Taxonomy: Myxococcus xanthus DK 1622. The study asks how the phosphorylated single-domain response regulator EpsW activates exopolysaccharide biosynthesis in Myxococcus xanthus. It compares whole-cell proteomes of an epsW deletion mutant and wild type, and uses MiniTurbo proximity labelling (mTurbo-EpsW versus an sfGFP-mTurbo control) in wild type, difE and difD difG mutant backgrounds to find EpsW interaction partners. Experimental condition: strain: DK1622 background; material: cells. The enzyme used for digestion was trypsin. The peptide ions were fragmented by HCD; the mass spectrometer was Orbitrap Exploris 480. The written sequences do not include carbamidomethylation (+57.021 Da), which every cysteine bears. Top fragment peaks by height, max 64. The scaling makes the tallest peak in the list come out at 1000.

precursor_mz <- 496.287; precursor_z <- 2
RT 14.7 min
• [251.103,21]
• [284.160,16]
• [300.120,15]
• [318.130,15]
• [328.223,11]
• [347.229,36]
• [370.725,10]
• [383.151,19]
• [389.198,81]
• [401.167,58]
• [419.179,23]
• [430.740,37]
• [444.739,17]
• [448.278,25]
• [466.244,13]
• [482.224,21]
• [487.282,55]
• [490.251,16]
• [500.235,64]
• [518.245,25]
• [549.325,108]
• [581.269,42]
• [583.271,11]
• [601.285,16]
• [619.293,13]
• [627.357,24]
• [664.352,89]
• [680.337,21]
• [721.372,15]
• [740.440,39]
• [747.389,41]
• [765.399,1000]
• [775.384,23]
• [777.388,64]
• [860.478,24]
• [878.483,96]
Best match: LITDTTVTK (prob. 99%)
PTMs: none
Formula: C43H78N10O16
Bond coverage: 6 of 8
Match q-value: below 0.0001
Marked peaks:
• [251.103,21] [unknown]
• [284.160,16] [unknown]
• [300.120,15] [internal TDT-H2O]
• [318.130,15] [internal TDT]
• [328.223,11] [b3]
• [347.229,36] [y3]
• [370.725,10] [unknown]
• [383.151,19] [unknown]
• [389.198,81] [unknown]
• [401.167,58] [unknown]
• [419.179,23] [internal TDTT]
• [430.740,37] [y8-H2O 2+]
• [444.739,17] [unknown]
• [448.278,25] [y4]
• [466.244,13] [unknown]
• [482.224,21] [unknown]
• [487.282,55] [precursor-H2O 2+]
• [490.251,16] [unknown]
• [500.235,64] [unknown]
• [518.245,25] [unknown]
• [549.325,108] [y5]
• [581.269,42] [unknown]
• [583.271,11] [unknown]
• [601.285,16] [unknown]
• [619.293,13] [unknown]
• [627.357,24] [unknown]
• [664.352,89] [y6]
• [680.337,21] [unknown]
• [721.372,15] [unknown]
• [740.440,39] [unknown]
• [747.389,41] [y7-H2O]
• [765.399,1000] [y7]
• [775.384,23] [unknown]
• [777.388,64] [unknown]
• [860.478,24] [y8-H2O]
• [878.483,96] [y8]